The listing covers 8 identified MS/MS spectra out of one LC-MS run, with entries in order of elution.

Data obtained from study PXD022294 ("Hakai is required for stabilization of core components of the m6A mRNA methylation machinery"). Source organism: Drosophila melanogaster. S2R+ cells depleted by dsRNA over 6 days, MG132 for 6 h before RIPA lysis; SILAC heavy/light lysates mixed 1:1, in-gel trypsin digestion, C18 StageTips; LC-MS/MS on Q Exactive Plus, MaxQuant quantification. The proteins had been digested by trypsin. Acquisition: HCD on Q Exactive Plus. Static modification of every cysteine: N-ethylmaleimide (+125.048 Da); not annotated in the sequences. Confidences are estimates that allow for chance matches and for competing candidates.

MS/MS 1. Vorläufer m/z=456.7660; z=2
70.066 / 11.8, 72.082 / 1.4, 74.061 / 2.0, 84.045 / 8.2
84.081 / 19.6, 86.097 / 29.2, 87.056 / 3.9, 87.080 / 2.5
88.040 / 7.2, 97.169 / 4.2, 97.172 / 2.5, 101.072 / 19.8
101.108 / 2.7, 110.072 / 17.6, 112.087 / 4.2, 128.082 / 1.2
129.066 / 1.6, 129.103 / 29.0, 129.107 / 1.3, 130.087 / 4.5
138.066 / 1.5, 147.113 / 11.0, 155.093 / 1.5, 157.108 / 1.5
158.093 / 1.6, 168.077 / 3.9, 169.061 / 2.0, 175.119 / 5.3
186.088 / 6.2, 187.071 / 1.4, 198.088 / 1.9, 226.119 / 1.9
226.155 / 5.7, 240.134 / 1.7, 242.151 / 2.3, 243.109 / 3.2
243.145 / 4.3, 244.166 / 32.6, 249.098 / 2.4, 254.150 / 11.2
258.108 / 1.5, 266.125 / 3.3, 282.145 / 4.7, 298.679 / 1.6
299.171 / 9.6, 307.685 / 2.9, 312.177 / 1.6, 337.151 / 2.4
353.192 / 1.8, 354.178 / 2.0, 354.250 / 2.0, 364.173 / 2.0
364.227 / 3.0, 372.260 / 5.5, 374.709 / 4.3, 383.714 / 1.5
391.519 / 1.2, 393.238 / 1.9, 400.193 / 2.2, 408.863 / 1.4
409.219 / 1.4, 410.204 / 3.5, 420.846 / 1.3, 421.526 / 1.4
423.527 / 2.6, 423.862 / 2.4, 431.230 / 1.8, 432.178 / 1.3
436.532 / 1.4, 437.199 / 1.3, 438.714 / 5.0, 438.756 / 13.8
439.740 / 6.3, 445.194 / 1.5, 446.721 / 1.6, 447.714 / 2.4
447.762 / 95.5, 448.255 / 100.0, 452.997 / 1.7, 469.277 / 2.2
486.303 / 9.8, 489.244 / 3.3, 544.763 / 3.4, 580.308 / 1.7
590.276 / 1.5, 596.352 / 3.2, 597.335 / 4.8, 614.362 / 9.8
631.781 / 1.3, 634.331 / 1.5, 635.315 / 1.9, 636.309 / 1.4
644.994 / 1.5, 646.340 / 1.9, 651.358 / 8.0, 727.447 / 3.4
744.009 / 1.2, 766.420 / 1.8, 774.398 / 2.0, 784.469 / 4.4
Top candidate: QGIQNKPK (0.99)
Formula: C39H69N13O12 | Precursor mass error: -1.6 ppm | Share of listed intensity explained: 74% | From protein: Intermembrane lipid transfer protein Vps13 (Vps13, A1Z713)
Peak annotations: y1 147.11, y2 244.17, y3 372.26, y4 486.30, y5 614.36, y5++ 307.69, y6 727.45, y6++ 364.23, y7 784.47, b2 186.09, b3 299.17, b7 766.42, b7++ 383.71, y1-H2O 129.10, y1-NH3 130.09, y2-H2O 226.16, y3-H2O 354.25, y4-NH3 469.28, y5-NH3 597.34, b2-H2O 168.08, b2-NH3 169.06, b3-NH3 282.15, b4-H2O 409.22, b4-NH3 410.20, b6-H2O 651.36, b7-H2O++ 374.71, a1 101.07, a2 158.09, prec-H2O++ 447.76, prec-NH3++ 448.26, int. IQ 242.15, int. QN 243.11, int. NK 243.15, Imm-P 70.07, Imm-Q-NH3 84.05, Imm-K-NH3 84.08, Imm-L/I 86.10, Imm-N 87.06, Imm-K 101.11

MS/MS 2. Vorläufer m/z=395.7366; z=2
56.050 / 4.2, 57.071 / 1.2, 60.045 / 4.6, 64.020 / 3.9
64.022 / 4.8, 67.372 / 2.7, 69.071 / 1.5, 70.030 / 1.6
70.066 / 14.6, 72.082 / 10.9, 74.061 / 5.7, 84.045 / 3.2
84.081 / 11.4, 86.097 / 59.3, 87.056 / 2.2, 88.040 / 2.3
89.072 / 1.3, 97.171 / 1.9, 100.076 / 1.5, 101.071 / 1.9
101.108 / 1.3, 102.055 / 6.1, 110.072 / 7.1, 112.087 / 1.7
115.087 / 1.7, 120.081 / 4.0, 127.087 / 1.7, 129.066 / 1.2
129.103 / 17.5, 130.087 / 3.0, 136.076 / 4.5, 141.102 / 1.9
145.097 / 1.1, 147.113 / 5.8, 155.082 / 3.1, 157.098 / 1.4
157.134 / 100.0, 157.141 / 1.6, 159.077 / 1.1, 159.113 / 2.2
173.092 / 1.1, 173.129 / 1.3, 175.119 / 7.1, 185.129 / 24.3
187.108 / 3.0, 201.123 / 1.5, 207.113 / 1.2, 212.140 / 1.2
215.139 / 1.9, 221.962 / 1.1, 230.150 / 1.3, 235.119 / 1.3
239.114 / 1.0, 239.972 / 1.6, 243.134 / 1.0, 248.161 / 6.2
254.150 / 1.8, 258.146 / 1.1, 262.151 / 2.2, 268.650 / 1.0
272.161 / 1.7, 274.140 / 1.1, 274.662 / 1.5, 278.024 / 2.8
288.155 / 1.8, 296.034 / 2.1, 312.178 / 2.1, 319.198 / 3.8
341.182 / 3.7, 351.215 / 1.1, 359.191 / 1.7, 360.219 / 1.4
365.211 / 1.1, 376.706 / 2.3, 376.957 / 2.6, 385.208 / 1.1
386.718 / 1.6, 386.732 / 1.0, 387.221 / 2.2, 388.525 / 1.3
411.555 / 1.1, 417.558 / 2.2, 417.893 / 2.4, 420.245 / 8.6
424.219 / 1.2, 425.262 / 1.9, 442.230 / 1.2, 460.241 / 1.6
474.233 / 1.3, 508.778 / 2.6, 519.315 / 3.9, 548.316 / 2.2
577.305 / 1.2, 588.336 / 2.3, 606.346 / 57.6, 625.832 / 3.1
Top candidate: AISVTATK (0.99)
Formula: C34H63N9O12 | Precursor mass error: -1.2 ppm | Share of listed intensity explained: 70% | From protein: Tripeptidyl-peptidase 2 (TppII, Q9V6K1)
Peak annotations: y1 147.11, y2 248.16, y3 319.20, y4 420.25, y5 519.32, y6 606.35, y7++ 360.22, b2 185.13, b3 272.16, y1-H2O 129.10, y1-NH3 130.09, y2-H2O 230.15, y6-H2O 588.34, y7-H2O++ 351.22, b3-H2O 254.15, a2 157.13, prec-H2O++ 386.73, prec-NH3++ 387.22, int. TA-CO 145.10, int. TA-H2O 155.08, int. SV-CO 159.11, int. TA 173.09, int. IS-CO 173.13, int. SV 187.11, int. IS 201.12, int. TAT 274.14, int. SVT 288.16, int. SVTA 359.19, Imm-S 60.05, Imm-V 72.08, Imm-T 74.06, Imm-K-NH3 84.08, Imm-L/I 86.10, Imm-K 101.11

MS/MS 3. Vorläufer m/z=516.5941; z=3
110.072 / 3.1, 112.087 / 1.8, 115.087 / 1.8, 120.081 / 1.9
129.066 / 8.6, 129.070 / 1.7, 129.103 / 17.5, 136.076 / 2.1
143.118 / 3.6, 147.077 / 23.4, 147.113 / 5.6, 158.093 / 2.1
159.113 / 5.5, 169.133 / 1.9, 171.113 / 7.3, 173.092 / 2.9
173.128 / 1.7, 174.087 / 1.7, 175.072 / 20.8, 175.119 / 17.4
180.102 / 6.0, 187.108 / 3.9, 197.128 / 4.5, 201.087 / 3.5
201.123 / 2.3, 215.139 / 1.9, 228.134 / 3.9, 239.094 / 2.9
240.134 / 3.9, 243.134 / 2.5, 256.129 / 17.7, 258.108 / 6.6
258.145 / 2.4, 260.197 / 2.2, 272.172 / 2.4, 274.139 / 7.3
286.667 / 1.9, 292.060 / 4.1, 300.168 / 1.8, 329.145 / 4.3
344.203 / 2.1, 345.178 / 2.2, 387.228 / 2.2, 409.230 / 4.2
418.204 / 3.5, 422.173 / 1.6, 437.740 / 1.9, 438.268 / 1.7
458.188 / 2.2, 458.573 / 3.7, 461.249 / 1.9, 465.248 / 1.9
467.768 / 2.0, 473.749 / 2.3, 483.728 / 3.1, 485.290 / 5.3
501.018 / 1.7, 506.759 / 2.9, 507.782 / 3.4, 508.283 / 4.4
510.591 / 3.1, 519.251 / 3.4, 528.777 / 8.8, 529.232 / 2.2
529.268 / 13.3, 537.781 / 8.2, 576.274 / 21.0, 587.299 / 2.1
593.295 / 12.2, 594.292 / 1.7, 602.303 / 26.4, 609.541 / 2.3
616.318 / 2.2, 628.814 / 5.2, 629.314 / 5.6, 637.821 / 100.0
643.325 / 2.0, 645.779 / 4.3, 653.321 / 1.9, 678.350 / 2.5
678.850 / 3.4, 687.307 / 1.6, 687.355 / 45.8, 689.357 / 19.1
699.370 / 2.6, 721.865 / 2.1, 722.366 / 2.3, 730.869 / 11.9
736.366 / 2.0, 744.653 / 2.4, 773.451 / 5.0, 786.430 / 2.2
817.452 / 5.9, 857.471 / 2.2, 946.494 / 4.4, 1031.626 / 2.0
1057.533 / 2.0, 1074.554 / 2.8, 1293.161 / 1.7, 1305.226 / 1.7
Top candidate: SSVAEQEKLGTQDR (0.99)
Formula: C62H106N20O26 | Precursor mass error: +1.1 ppm | Share of listed intensity explained: 74%
Peak annotations: y1 175.12, y3 418.20, y4 519.25, y5 576.27, y6 689.36, y7 817.45, y7++ 409.23, y8 946.49, y8++ 473.75, y9 1074.55, y9++ 537.78, y10++ 602.30, y11++ 637.82, y12++ 687.36, y12+++ 458.57, y13++ 730.87, b2 175.07, b3 274.14, b4 345.18, y1-NH3 158.09, y9-NH3 1057.53, y9-H2O++ 528.78, y9-NH3++ 529.27, y10-H2O++ 593.30, y11-H2O++ 628.81, y12-H2O++ 678.35, y13-H2O++ 721.87, b3-H2O 256.13, a2 147.08, prec-H2O+++ 510.59, int. VA-CO 143.12, int. SV-CO 159.11, int. VA 171.11, int. AE-CO 173.09, int. SV 187.11, int. AE 201.09, int. EK-H2O 240.13, int. EQ 258.11, int. EK 258.15, int. AEQ 329.15, int. AEQE 458.19, Imm-R-NH3 112.09, y11-H2O++ 13C 629.31, y12-H2O++ 13C 678.85, y13-H2O++ 13C 722.37

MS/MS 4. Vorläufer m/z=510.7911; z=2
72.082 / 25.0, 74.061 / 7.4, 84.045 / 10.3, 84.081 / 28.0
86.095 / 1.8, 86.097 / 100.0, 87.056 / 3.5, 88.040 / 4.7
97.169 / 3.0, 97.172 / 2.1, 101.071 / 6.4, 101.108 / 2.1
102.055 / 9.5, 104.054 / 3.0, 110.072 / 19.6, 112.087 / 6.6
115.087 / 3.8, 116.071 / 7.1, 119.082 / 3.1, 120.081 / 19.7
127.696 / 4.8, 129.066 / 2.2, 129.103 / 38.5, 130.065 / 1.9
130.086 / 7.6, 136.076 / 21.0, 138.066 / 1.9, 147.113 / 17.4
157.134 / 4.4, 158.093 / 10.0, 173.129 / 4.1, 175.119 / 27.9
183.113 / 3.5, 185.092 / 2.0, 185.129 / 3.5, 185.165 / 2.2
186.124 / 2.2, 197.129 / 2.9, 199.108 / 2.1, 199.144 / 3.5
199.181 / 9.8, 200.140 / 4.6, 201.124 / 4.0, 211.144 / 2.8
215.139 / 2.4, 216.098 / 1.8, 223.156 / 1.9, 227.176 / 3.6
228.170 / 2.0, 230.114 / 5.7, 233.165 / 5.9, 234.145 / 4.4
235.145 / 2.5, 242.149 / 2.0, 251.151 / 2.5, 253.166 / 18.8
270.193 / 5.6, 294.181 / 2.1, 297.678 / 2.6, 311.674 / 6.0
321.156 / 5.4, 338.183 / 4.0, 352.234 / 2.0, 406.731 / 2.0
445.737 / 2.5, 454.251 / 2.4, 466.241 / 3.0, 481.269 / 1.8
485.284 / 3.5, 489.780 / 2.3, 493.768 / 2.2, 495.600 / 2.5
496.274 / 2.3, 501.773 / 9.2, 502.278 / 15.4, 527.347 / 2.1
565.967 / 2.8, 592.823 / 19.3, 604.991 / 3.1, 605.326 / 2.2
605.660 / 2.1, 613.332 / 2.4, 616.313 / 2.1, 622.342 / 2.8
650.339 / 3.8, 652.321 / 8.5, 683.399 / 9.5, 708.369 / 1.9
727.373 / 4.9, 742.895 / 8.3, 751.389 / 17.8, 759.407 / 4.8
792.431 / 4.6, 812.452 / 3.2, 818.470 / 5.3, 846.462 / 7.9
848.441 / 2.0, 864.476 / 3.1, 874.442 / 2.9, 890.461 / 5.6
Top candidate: IRVWQYR (0.99)
Formula: C48H73N15O10 | Precursor mass error: +1.1 ppm | Share of listed intensity explained: 45% | From protein: Large ribosomal subunit protein eL15 (RpL15, O17445)
Peak annotations: y1 175.12, y2 338.18, y3 466.24, y4 652.32, y5 751.39, y6++ 454.25, b2 270.19, b5 683.40, b6 846.46, y1-NH3 158.09, y2-NH3 321.16, y6-NH3 890.46, y6-NH3++ 445.74, b2-NH3 253.17, b3-NH3 352.23, a6 818.47, prec-NH3++ 502.28, Imm-V 72.08, Imm-Q-NH3 84.05, Imm-L/I 86.10, Imm-Q 101.07, Imm-R-NH3 112.09, Imm-Y 136.08

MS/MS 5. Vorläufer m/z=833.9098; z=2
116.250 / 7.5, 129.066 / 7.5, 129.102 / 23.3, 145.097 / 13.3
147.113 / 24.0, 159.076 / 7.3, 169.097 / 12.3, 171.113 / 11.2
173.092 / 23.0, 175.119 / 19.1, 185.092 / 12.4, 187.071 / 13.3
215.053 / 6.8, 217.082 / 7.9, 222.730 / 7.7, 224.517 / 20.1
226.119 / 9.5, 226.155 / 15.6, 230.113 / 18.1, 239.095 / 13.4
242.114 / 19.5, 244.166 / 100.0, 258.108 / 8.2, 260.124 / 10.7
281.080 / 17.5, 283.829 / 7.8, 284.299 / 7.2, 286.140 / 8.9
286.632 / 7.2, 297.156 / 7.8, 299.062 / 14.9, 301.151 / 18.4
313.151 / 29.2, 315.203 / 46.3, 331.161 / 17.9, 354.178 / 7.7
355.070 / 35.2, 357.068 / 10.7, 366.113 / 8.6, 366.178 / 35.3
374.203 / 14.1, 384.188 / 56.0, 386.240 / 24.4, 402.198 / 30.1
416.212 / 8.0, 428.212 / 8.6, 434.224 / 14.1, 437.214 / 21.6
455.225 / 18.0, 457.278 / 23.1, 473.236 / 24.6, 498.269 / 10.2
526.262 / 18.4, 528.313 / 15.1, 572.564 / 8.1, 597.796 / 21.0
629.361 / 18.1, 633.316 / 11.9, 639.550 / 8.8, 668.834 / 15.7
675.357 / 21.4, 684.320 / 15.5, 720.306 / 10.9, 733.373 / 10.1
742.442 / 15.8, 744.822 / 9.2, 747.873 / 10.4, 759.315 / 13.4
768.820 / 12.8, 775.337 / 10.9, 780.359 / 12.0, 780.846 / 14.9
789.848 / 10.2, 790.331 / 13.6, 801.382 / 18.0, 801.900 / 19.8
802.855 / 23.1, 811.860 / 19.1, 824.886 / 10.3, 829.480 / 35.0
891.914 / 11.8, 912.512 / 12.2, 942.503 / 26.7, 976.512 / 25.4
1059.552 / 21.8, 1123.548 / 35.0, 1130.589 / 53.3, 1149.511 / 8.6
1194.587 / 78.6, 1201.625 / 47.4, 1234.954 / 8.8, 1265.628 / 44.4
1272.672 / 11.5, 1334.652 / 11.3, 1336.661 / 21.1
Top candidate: TASAAAAM[+15.9949]M[+15.9949]SLTAAAAPK (0.99)
Formula: C68H119N19O25S2 | Precursor mass error: -0.9 ppm | Share of listed intensity explained: 60% | From protein: Protein daughter of sevenless (dos, Q9VZZ9)
Peak annotations: y1 147.11, y2 244.17, y3 315.20, y4 386.24, y5 457.28, y6 528.31, y7 629.36, y8 742.44, y9 829.48, y10 976.51, y11 1123.55, y12 1194.59, y12++ 597.80, y13 1265.63, y13++ 633.32, y14 1336.66, y14++ 668.83, y16++ 747.87, b2 173.09, b3 260.12, b4 331.16, b5 402.20, b6 473.24, y1-H2O 129.10, y2-H2O 226.16, y10-CH4SO 912.51, y11-CH4SO 1059.55, y12-CH4SO 1130.59, y13-CH4SO 1201.63, b3-H2O 242.11, b4-H2O 313.15, b5-H2O 384.19, b6-H2O 455.23, b7-H2O 526.26, a2 145.10, a5 374.20, int. AS 159.08, int. AP 169.10, int. ASA 230.11, int. ASAA 301.15, int. AM[+15.9949]M[+15.9949] 366.11

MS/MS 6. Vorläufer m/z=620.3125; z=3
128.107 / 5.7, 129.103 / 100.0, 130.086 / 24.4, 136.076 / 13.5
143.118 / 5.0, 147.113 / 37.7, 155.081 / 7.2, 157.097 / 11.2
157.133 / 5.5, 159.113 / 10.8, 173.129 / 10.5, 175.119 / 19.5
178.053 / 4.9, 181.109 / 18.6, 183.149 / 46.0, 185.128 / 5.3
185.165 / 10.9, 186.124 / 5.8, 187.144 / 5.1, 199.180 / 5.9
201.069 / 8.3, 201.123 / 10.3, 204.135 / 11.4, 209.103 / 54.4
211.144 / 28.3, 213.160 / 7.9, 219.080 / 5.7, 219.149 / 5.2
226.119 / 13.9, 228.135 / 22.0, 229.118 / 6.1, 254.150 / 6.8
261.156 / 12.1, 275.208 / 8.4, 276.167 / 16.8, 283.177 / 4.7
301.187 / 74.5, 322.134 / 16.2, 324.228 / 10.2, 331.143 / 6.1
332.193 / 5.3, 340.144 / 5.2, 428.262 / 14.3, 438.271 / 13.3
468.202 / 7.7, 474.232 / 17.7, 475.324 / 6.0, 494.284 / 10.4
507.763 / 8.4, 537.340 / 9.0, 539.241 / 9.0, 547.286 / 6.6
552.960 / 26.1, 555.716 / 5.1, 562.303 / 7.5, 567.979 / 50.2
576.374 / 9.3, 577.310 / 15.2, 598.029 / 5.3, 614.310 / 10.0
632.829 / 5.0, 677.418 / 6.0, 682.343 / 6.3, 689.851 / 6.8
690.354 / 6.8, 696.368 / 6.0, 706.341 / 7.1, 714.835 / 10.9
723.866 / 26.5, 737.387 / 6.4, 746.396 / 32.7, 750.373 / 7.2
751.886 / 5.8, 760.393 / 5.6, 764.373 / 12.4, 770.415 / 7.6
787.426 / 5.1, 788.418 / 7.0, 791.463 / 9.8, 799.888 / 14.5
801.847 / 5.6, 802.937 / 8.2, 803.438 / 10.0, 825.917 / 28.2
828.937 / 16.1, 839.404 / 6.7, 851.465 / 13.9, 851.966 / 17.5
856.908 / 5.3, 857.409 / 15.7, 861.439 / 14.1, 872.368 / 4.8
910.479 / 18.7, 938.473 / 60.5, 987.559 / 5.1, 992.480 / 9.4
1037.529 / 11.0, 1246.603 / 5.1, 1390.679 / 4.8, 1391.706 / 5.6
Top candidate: HAMQAFADSLRAEVANK (0.99)
Formula: C79H127N25O25S | Precursor mass error: +0.1 ppm | Share of listed intensity explained: 33% | From protein: Dehydrogenase/reductase SDR family protein 7-like (CG7601, Q9Y140)
Peak annotations: y1 147.11, y2 261.16, y3 332.19, y9 987.56, y9++ 494.28, y13++ 696.37, y14++ 760.39, y15++ 825.92, y16++ 861.44, b2 209.10, b3 340.14, b4 468.20, b5 539.24, b8 872.37, b13++ 714.84, b14++ 764.37, b15++ 799.89, b16++ 856.91, y1-H2O 129.10, y1-NH3 130.09, y7-NH3 770.42, y14-NH3++ 751.89, b3-H2O 322.13, a2 181.11, prec-H2O+++ 614.31, int. AMQ 331.14, int. SLRA 428.26

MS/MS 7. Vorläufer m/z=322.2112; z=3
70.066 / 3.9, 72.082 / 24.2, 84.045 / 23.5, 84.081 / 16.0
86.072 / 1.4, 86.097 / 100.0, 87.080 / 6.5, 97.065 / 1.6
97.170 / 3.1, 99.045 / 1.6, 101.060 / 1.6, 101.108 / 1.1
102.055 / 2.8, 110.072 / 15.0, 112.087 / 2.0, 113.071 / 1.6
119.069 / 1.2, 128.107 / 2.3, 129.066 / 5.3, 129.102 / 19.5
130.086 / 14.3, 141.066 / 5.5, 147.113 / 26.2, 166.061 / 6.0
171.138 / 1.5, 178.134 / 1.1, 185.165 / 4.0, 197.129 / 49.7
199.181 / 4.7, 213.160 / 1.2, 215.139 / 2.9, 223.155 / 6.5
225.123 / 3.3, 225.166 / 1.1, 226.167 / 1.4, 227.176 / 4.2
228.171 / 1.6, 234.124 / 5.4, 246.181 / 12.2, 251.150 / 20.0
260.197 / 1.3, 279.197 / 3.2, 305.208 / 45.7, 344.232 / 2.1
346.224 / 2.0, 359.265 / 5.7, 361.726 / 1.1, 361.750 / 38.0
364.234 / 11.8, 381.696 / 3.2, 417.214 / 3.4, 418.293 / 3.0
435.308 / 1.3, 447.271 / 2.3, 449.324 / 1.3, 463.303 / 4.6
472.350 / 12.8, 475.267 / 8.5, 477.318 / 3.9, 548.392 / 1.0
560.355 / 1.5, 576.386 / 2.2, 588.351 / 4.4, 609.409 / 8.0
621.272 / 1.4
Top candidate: ELLHLLVK (0.99)
Formula: C46H81N11O11 | Precursor mass error: +0.1 ppm | Share of listed intensity explained: 78% | From protein: Nuclear pore complex protein Nup160 homolog (Nup160, Q9VKJ3)
Peak annotations: y1 147.11, y2 246.18, y3 359.27, y4 472.35, y5 609.41, y5++ 305.21, y6++ 361.75, y7++ 418.29, y7+++ 279.20, y1-H2O 129.10, y1-NH3 130.09, y2-H2O 228.17, b2-H2O 225.12, b4-H2O 475.27, b5-H2O 588.35, a1 102.06, a2 215.14, int. LV-CO 185.17, int. LL-CO 199.18, int. LV 213.16, int. LH-CO 223.16, int. LL 227.18, int. LH 251.15, int. LLH 364.23, int. HLLV 463.30, int. LLHL 477.32, Imm-V 72.08, Imm-E-H2O 84.05, Imm-K-NH3 84.08, Imm-L/I 86.10, Imm-K 101.11, Imm-H 110.07

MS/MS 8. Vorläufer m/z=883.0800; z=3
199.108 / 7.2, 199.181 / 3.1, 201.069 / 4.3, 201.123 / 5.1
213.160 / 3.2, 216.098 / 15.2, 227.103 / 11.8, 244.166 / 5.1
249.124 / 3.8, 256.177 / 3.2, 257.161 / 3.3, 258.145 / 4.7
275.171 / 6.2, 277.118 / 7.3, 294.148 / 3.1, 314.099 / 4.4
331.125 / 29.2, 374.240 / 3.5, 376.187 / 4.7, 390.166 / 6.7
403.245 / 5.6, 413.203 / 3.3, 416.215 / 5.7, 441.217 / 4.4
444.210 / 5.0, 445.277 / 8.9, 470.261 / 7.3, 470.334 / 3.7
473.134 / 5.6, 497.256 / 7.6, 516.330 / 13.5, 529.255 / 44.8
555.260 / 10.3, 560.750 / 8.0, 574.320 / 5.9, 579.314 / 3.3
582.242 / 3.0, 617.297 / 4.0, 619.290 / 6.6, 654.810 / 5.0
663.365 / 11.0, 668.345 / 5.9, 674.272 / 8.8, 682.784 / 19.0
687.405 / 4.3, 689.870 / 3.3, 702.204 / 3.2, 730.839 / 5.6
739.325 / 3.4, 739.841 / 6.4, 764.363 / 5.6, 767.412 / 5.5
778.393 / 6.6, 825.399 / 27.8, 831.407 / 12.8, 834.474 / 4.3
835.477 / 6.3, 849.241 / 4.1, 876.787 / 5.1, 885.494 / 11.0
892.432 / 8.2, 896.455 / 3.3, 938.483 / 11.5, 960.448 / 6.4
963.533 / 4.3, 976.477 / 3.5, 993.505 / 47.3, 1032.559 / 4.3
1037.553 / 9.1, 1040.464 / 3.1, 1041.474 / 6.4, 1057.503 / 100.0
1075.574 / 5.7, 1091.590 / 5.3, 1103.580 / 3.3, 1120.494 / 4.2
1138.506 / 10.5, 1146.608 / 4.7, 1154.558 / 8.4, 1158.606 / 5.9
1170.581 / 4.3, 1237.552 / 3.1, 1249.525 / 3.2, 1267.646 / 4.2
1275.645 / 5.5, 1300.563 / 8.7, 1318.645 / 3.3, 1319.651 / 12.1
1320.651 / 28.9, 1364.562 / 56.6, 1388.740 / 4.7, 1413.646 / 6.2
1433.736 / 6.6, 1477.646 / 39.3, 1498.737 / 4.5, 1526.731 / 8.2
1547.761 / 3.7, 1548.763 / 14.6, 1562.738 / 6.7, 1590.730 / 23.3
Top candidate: RVFIM[+15.9949]DNCEDLIPEYLNFM[+15.9949]K (0.99)
Formula: C118H179N27O36S3 | Precursor mass error: +0.5 ppm | Share of listed intensity explained: 57% | From protein: Heat shock protein 83 (Hsp83, P02828)
Peak annotations: y2 294.15, y3 441.22, y4 555.26, y5 668.35, y6 831.41, y7 960.45, y8 1057.50, y8++ 529.26, y9 1170.58, b2 256.18, b3 403.25, b4 516.33, b5 663.37, b6 778.39, b7 892.43, b8 1120.49, b8++ 560.75, b9 1249.53, b10 1364.56, b10++ 682.78, b11 1477.65, b11++ 739.33, b12 1590.73, y2-NH3 277.12, y6-CH4SO 767.41, y7-CH4SO 896.46, y8-CH4SO 993.51, y8-CH4SO++ 497.26, y19-NH3++ 1237.55, b10-CH4SO 1300.56, b10-NH3++ 674.27, b11-CH4SO 1413.65, b12-CH4SO 1526.73, a12 1562.74, int. PE-CO 199.11, int. PE 227.10, int. PEY 390.17, int. CED 473.13, int. PEYLN 617.30, int. PEYLNF 764.36